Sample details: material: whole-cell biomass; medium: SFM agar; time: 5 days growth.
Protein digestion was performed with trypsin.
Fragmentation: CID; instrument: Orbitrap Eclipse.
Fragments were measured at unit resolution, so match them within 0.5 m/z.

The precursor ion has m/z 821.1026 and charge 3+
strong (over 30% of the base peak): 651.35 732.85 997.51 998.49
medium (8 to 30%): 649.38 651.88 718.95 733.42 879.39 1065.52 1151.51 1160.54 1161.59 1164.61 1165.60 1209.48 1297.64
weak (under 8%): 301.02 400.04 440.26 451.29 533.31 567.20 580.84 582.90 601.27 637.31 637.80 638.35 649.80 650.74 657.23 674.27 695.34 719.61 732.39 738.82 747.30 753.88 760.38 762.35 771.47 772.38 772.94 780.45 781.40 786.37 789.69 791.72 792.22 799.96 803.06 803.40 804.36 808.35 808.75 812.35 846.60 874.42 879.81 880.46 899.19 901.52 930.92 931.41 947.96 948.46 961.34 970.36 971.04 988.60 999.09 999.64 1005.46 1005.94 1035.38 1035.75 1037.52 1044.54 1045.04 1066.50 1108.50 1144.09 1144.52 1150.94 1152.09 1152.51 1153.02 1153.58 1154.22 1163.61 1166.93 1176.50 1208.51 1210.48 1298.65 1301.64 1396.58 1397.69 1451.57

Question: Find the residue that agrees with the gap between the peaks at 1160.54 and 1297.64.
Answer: Taking the difference yields 137.10, in agreement with histidine (H), residue mass 137.06.

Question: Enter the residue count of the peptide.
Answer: The peptide has 21 residues.

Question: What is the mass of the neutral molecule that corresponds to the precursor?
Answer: A neutral mass of 2460.286 Da follows from (m/z − 1.00728) × 3.

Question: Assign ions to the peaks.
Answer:
* 601.27 = y7
* 771.47 = y9 +GL
* 997.51 = y11 +PE
* 1160.54 = y12 +Y
* 580.84 = y12^2
* 1297.64 = y13 +H
* 649.38 = y13^2
* 947.96 = y19^2
* 567.20 = b2 +[+304.2071]-FD
* 695.34 = b4 +AG
* 808.35 = b5 +L
* 879.39 = b6 +A
* 1065.52 = b7 +W
* 1164.61 = b8 +V
* 1301.64 = b9 +H
* 651.35 = b9^2
* 732.85 = b10^2 +Y
* 781.40 = b11^2 +P
* 998.49 = y11 M+1
* 1066.50 = b7 M+1
* 1161.59 = y12 M+1
* 1165.60 = b8 M+1
* 1298.65 = y13 M+1

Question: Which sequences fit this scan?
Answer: [+304.2071]-FDAGLAWVHYPEGLGGLGAAR
How sure: 99%